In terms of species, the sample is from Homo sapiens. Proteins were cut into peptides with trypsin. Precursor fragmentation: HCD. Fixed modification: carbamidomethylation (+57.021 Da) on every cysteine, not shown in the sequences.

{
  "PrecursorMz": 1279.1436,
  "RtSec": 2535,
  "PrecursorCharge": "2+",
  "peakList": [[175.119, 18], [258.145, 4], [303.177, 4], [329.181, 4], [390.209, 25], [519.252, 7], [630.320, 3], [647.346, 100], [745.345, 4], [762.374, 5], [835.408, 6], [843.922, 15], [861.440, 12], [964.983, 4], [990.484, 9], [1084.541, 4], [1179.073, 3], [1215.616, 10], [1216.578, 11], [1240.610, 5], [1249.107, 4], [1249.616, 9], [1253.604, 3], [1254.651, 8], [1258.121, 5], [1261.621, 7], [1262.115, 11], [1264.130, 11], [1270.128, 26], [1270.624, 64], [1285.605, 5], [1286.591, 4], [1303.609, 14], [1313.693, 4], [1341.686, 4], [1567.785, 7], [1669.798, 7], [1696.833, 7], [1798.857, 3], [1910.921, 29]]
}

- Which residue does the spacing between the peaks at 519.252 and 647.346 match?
  The distance between the peaks is 128.094, which fits the residue mass of lysine (K), 128.095.

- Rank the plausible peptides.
  1. SLGAWNLENLRSPEEVDKESQR (99%)

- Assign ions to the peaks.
  - 175.119: y_1
- 258.145: b_3
- 303.177: y_2
- 329.181: b_4
- 390.209: y_3
- 519.252: y_4
- 630.320: y_5-17
- 647.346: y_5
- 745.345: y_6-17
- 762.374: y_6
- 835.408: y_14-17^2
- 843.922: y_14^2
- 861.440: y_7
- 964.983: y_16^2
- 990.484: y_8
- 1084.541: b_19^2
- 1179.073: y_20^2
- 1216.578: y_10
- 1254.651: b_11
- 1270.128: p-18^2
- 1270.624: p-17^2
- 1285.605: y_11-18
- 1286.591: y_11-17
- 1303.609: y_11
- 1313.693: a_12
- 1341.686: b_12
- 1567.785: b_14
- 1669.798: y_14-17
- 1696.833: b_15
- 1798.857: y_15-17
- 1910.921: b_17

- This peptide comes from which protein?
  Nestin (NES, P48681), residues 894 to 915.

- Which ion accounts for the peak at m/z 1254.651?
  Ion: b_11. m/z: 1254.651. Corresponds to the first 11 residues (SLGAWNLENLR), charge 1+.